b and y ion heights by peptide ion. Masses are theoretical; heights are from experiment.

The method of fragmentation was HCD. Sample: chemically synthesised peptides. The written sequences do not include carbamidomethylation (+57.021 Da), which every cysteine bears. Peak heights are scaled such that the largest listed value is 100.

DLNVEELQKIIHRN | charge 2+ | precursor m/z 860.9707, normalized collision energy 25
343.161 67 b(3)
426.221 67 y(3)
539.305 67 y(4)
652.389 33 y(5)
746.915 67 y(12)^2
794.944 100 b(13)^2
803.457 67 y(13)^2

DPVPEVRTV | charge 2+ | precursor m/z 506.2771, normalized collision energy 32
213.087 22 b(2)
312.155 10 b(3)
350.703 16 y(6)^2
375.235 1 y(3)
474.303 15 y(4)
603.346 5 y(5)
700.399 100 y(6)
799.467 6 y(7)

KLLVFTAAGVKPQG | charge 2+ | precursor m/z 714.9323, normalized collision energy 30
204.098 7 y(2)
242.186 10 b(2)
301.151 100 y(3)
355.270 16 b(3)
429.246 29 y(4)
454.339 24 b(4)
528.314 6 y(5)
585.336 14 y(6)
601.407 11 b(5)
613.387 3 b(12)^2
656.373 15 y(7)
677.416 2 b(13)^2
702.455 6 b(6)
727.410 14 y(8)
773.492 9 b(7)
828.457 23 y(9)
844.529 10 b(8)
901.551 9 b(9)
975.526 37 y(10)
1000.619 22 b(10)
1074.594 16 y(11)
1128.714 9 b(11)
1187.678 15 y(12)
1300.762 4 y(13)

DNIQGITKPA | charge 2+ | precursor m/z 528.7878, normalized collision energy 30
187.108 64 y(2)
230.077 100 b(2)
315.203 14 y(3)
343.161 24 b(3)
357.711 4 y(7)^2
414.253 5 y(8)^2
416.250 16 y(4)
471.220 3 b(4)
529.334 71 y(5)
586.356 43 y(6)
641.325 4 b(6)
714.414 20 y(7)
742.373 4 b(7)
827.499 7 y(8)

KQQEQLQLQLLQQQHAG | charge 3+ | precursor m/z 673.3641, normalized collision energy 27
284.135 33 y(3)
334.659 8 y(6)^2
378.206 25 b(6)^2
391.201 25 y(7)^2
412.194 17 y(4)
442.235 42 b(7)^2
498.777 50 b(8)^2
514.262 17 b(4)
540.253 42 y(5)
562.807 50 b(9)^2
568.315 8 y(10)^2
619.349 58 b(10)^2
642.321 50 b(5)
668.311 83 y(6)
755.405 42 b(6)
781.395 100 y(7)
817.436 8 y(14)^2
883.463 75 b(7)
894.479 75 y(8)
996.547 33 b(8)
1022.538 25 y(9)
1124.606 17 b(9)
1135.622 17 y(10)

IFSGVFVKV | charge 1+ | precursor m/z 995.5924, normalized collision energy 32
246.181 89 y(2)
261.160 34 b(2)
345.250 28 y(3)
348.192 10 b(3)
405.213 30 b(4)
492.318 63 y(4)
504.282 100 b(5)
591.386 6 y(5)
648.408 14 y(6)
651.350 76 b(6)
735.440 24 y(7)
750.419 35 b(7)
878.513 6 b(8)
882.508 11 y(8)